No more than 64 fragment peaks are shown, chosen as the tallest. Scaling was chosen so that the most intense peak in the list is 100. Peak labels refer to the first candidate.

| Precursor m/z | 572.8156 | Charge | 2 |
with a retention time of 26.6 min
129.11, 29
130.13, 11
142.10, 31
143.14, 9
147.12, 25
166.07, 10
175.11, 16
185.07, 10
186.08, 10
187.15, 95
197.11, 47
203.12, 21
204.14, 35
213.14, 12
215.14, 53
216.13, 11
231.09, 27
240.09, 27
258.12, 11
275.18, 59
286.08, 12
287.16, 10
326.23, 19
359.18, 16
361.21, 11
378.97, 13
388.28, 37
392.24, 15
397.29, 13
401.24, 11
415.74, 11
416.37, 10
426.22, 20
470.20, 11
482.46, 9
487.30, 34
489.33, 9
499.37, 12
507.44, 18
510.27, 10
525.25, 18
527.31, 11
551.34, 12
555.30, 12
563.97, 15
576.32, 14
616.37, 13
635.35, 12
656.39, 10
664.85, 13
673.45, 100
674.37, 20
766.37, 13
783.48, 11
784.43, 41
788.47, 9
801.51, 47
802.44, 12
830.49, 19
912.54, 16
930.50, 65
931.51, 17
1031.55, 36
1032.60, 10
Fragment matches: {"y1 +K": 147.12, "y2 +G": 204.14, "y3 +A": 275.18, "y4 +I": 388.28, "y5 +V": 487.30, "y6 +E": 616.37, "y7 +G": 673.45, "y8 +Q": 801.51, "y8(2+)": 401.24, "y9 +E": 930.50, "y10 +T": 1031.55, "b2 +IT": 215.14, "y1-18": 129.11, "y3-17": 258.12, "y7-17": 656.39, "y8-18": 783.48, "y8-17": 784.43, "b2-18": 197.11, "b3-18": 326.23, "a2": 187.15, "parent-18(2+)": 563.97, "y7 isotope": 674.37, "y8 isotope": 802.44, "y9 isotope": 931.51, "y10 isotope": 1032.60}
Peptide: ITEQGEVIAGK, 99%
Modifications: none
Formula: C49H85N13O18
Calculated mass: 1143.6136 Da
Cleavages seen: 10 of 10
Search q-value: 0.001

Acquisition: The study covers Rhizobium sp. Leaf68 and Sphingomonas sp. Leaf257. The digesting enzyme was trypsin. For these measurements the instrument was Orbitrap Fusion and fragmentation was done by HCD. The fragment scans are low resolution (about ±0.5 m/z).